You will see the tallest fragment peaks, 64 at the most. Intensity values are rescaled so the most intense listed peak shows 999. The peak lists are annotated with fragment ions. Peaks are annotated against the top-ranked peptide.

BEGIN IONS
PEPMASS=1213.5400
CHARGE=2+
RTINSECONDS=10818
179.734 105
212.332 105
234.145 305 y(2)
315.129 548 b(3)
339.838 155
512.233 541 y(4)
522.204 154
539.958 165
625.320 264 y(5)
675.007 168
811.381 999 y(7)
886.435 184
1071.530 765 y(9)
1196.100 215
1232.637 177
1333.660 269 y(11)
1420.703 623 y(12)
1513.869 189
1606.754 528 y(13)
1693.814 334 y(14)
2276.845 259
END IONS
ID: ADQMTDASWSYVFLGEIYDSK, firm, 99%
Mods: none | Molecular formula: C109H156N24O37S | Mass error: -5.3 ppm | Share of listed intensity explained: 73% | Cleavages seen: 10 of 20 | Protein match: Leucine--tRNA ligase (lars-1, Q09996) | Position in protein: 628-648 | Neutral mass: 2425.065 Da

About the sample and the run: Derived from Caenorhabditis elegans. The sample: material: whole worms; extract: tryptic digest of worm lysate. Enzymatic digestion was performed using trypsin. Instrument used: Q Exactive.